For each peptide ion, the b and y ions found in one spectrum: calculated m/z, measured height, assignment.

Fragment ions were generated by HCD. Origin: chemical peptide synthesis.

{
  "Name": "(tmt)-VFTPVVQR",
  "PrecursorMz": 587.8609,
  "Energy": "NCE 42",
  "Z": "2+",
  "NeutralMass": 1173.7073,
  "ions": [[577.355, 1000, "b3"], [175.119, 960, "y1"], [329.239, 660, "b1"], [476.307, 480, "b2"], [773.476, 470, "b5"], [846.483, 420, "y7"], [598.367, 380, "y5"], [303.178, 170, "y2"], [699.415, 130, "y6"], [872.544, 130, "b6"], [402.246, 80, "y3"]]
}

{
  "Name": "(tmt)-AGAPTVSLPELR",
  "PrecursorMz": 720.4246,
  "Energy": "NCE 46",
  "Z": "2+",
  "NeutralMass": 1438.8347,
  "ions": [[429.266, 1000, "b3"], [175.119, 920, "y1"], [288.203, 900, "y2"], [358.229, 890, "b2"], [627.366, 620, "b5"], [301.207, 470, "b1"], [514.298, 330, "y4"], [813.483, 310, "y7"], [726.435, 210, "b6"], [1011.583, 130, "y9"], [714.414, 100, "y6"], [526.319, 60, "b4"], [1139.642, 50, "y11"], [914.531, 40, "y8"], [926.551, 40, "b8"], [417.246, 20, "y3"], [1082.620, 20, "y10"]]
}

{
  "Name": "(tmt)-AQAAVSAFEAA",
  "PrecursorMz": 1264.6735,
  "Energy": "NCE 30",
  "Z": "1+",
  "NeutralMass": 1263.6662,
  "ions": [[571.340, 1000, "b4"], [670.409, 630, "b5"], [500.303, 530, "b3"], [757.441, 430, "b6"], [429.266, 340, "b2"], [828.478, 260, "b7"], [301.207, 180, "b1"], [975.546, 110, "b8"], [1104.589, 80, "b9"], [1175.626, 20, "b10"]]
}

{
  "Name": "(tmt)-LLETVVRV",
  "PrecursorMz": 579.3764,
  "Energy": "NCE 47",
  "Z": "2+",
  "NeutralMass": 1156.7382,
  "ions": [[585.381, 1000, "b3"], [686.429, 990, "b4"], [343.254, 740, "b1"], [456.338, 500, "b2"], [274.187, 270, "y2"], [785.497, 240, "b5"], [573.372, 180, "y5"], [373.256, 160, "y3"], [815.499, 90, "y7"], [702.414, 70, "y6"], [472.324, 50, "y4"], [118.086, 30, "y1"], [520.837, 20, "b7(2+)"]]
}

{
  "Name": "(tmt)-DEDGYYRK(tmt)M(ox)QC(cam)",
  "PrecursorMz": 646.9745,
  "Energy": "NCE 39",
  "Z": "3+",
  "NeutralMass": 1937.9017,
  "ions": [[589.267, 1000, "b3"], [646.288, 470, "b4"], [345.197, 410, "b1"], [809.352, 290, "b5"], [474.240, 240, "b2"], [179.048, 220, "y1"], [564.762, 130, "b7(2+)"], [972.415, 80, "b6"], [1128.516, 70, "b7"], [675.828, 60, "y8(2+)"], [307.107, 50, "y2"], [743.391, 30, "b8(2+)"], [811.400, 20, "y4"], [797.863, 10, "y10(2+)"]]
}

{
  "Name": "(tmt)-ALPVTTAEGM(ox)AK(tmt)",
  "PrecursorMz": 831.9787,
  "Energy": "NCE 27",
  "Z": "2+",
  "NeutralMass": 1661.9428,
  "ions": [[414.291, 1000, "b2"], [1249.666, 440, "y10"], [301.207, 250, "b1"], [610.413, 130, "b4"], [651.370, 110, "y4"], [376.276, 90, "y1"], [681.879, 90, "y11(2+)"], [1012.588, 90, "b8"], [1053.545, 90, "y8"], [711.460, 70, "b5"], [625.337, 60, "y10(2+)"], [851.449, 50, "y6"], [952.497, 50, "y7"], [447.313, 40, "y2"], [780.412, 40, "y5"], [812.508, 40, "b6"], [1362.750, 40, "y11"], [883.545, 30, "b7"], [1069.609, 20, "b9"], [1287.682, 20, "b11"]]
}

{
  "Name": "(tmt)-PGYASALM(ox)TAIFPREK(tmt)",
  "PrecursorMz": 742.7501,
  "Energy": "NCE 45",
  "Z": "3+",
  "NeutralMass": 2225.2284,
  "ions": [[376.276, 1000, "y1"], [776.414, 660, "b6"], [705.377, 440, "b5"], [889.498, 400, "b7"], [545.335, 360, "y7(2+)"], [547.308, 310, "b3"], [618.345, 300, "b4"], [505.318, 280, "y2"], [384.244, 260, "b2"], [758.472, 200, "y4"], [1089.662, 140, "y7"], [1190.709, 140, "y8"], [905.541, 130, "y5"], [1018.625, 100, "y6"], [595.858, 80, "y8(2+)"], [331.213, 70, "y3(2+)"], [379.740, 40, "y4(2+)"], [253.163, 30, "y2(2+)"]]
}

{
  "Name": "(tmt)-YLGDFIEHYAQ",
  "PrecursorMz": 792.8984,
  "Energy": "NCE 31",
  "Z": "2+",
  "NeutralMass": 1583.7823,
  "ions": [[1067.561, 1000, "b7"], [602.814, 850, "b8(2+)"], [684.345, 340, "b9(2+)"], [825.434, 330, "b5"], [719.864, 280, "b10(2+)"], [938.518, 280, "b6"], [678.366, 260, "b4"], [518.236, 100, "y4"], [147.076, 70, "y1"], [1204.620, 70, "b8"], [381.177, 40, "y3"], [393.234, 40, "b1"], [506.318, 40, "b2"], [218.114, 30, "y2"], [647.278, 30, "y5"], [907.431, 20, "y7"], [563.339, 10, "b3"], [1192.563, 10, "y10"]]
}

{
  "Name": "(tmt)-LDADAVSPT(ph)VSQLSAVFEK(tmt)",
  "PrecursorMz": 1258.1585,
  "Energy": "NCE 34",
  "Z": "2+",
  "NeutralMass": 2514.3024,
  "ions": [[814.451, 1000, "b6"], [644.345, 950, "b4"], [901.483, 870, "b7"], [715.382, 630, "b5"], [376.276, 570, "y1"], [458.281, 560, "b2"], [652.387, 510, "y3"], [1237.699, 400, "y9"], [343.254, 330, "b1"], [909.524, 330, "y6"], [1336.767, 280, "y10"], [751.455, 260, "y4"], [505.318, 250, "y2"], [1022.608, 160, "y7"], [822.492, 150, "y5"], [529.318, 140, "b3"], [1150.667, 130, "y8"], [1701.866, 90, "y13"]]
}

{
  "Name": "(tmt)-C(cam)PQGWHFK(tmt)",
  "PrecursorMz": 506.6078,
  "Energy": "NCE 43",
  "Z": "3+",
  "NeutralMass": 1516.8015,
  "ions": [[523.344, 1000, "y2"], [390.201, 950, "b1"], [376.276, 640, "y1"], [672.334, 460, "b4"], [615.312, 240, "b3"], [330.705, 210, "y3(2+)"], [660.403, 200, "y3"], [858.413, 90, "b5"], [487.254, 30, "b2"], [564.811, 30, "y7(2+)"], [903.504, 30, "y5"], [498.240, 20, "b6(2+)"], [452.256, 10, "y5(2+)"], [846.482, 10, "y4"]]
}

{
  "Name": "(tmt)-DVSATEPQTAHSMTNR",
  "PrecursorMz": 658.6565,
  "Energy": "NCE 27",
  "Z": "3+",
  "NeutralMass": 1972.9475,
  "ions": [[571.772, 1000, "y10(2+)"], [832.425, 615, "b6"], [745.341, 231, "y6"], [373.174, 154, "y6(2+)"], [608.282, 154, "y5"], [683.844, 154, "b11(2+)"], [816.378, 154, "y7"], [917.426, 154, "y8"], [459.217, 77, "y8(2+)"], [602.335, 77, "b4"], [703.382, 77, "b5"], [1142.537, 77, "y10"]]
}

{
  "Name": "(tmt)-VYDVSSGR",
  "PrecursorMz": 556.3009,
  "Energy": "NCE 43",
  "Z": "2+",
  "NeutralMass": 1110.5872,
  "ions": [[505.273, 1000, "y5"], [607.329, 970, "b3"], [175.119, 850, "y1"], [329.239, 390, "b1"], [783.363, 190, "y7"], [706.397, 160, "b4"], [492.302, 150, "b2"], [406.204, 120, "y4"], [232.140, 90, "y2"], [319.172, 90, "y3"], [620.300, 90, "y6"], [793.429, 90, "b5"], [880.461, 20, "b6"]]
}